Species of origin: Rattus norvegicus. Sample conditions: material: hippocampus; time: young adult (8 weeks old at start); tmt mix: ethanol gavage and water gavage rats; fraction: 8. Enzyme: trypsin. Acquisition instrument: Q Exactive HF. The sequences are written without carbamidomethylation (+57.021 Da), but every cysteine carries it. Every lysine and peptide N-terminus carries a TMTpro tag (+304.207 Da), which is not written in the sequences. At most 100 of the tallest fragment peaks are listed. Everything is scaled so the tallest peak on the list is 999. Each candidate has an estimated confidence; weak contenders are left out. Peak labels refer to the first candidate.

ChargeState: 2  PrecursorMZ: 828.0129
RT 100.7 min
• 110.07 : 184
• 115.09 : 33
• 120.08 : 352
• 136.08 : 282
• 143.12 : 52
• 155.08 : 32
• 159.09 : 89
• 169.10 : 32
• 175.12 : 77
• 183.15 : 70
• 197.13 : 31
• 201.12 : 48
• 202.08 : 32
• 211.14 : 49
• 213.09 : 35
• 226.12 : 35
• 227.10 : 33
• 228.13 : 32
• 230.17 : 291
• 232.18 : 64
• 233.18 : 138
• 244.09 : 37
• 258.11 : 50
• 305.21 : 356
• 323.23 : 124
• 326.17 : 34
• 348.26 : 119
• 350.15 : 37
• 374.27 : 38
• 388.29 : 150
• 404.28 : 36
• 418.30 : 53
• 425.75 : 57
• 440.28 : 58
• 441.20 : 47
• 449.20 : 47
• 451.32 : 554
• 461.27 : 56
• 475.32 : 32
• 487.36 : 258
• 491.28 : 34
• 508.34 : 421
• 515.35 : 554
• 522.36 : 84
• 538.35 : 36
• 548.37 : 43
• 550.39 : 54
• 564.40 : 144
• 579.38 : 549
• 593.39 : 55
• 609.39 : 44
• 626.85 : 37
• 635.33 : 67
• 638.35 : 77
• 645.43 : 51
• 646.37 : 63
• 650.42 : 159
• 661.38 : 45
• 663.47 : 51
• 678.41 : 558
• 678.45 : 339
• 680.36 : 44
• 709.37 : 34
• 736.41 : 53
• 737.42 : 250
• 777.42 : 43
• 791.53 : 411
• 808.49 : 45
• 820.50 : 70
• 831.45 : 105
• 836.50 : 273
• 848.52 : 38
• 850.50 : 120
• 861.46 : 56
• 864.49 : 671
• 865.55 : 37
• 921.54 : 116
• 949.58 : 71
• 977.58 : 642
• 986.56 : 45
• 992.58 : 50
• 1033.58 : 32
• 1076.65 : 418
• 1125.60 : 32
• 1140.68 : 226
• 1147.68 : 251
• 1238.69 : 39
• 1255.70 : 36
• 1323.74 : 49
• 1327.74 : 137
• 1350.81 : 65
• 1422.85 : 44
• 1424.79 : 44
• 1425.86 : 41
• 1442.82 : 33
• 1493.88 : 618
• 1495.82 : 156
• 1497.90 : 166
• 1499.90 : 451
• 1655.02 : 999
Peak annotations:
mz,ion
451.32,y1 +K
508.34,y2 +G
579.38,y3 +A
678.45,y4 +V
791.53,y5 +I
1140.68,y7 +YW
515.35,b2 +PI
678.41,b3 +Y
864.49,b4 +W
977.58,b5 +I
1076.65,b6 +V
1147.68,b7 +A
374.27,a1
487.36,a2
650.42,a3
836.50,a4
949.58,a5
1655.02,parent
228.13,VAG internal
350.15,YW internal
136.08,imm. Y
159.09,imm. W
305.21,tag ion
Sequence: PIYWIVAGK (confidence 0.99)
PTMs: only the fixed ones
Error: +0.5 ppm
Explained intensity: 56%
Bonds covered: 7 of 8
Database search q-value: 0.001